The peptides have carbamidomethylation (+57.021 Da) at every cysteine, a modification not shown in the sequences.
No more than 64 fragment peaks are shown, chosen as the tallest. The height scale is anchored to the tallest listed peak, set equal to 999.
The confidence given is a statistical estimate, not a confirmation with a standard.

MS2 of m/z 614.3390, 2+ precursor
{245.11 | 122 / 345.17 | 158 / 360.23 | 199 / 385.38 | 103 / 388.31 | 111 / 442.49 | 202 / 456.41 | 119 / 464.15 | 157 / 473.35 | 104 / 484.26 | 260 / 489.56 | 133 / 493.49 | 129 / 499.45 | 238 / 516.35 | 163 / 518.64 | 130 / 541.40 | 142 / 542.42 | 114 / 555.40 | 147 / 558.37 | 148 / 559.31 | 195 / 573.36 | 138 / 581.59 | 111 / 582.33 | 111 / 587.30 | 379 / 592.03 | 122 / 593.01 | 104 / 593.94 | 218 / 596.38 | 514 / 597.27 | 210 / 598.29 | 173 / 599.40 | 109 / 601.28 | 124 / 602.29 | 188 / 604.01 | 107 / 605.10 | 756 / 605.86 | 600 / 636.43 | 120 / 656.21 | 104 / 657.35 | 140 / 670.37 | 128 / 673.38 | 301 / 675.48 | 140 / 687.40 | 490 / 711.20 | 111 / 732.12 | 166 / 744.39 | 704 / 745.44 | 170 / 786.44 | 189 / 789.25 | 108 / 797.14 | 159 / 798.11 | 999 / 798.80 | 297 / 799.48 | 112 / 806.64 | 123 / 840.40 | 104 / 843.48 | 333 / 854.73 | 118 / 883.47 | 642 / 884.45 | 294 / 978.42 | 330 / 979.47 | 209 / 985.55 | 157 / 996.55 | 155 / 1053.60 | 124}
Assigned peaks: 388.31 = y3 +NVR | 558.37 = y5 +GI | 673.38 = y6 +D | 744.39 = y7 +A | 843.48 = y8 +V | 985.55 = y10 +AA | 493.49 = y10^2+ | 385.38 = b4 | 484.26 = b5 +V | 555.40 = b6 +A | 670.37 = b7 +D | 840.40 = b9 +GI | 1053.60 = b11 +NV | 605.10 = prec-H2O^2+ | 745.44 = y7 isotope
Peptide matches:
1. LEAAVADGINVR - confident, 99%
Mods: none
Mass error: +1.3 ppm
Matched intensity: 26%
Bond coverage: 7 of 11
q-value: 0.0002
From protein: Aminotransferase class I/classII large domain-containing protein (KP509_02G073800, A0A8T2VFF9)
Precursor neutral mass: 1226.663 Da
Order not fixed by the main ion series: L1-E2, G8-I9, N10-V11

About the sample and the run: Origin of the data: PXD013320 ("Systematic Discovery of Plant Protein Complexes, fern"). Organism: Ceratopteris richardii. Conditions of this sample: run type: fraction series; material: frond extract; extract: native extract, size exclusion chromatography. The proteins had been digested by trypsin. The data come from Orbitrap Fusion. Fragment tolerance: 0.5 m/z.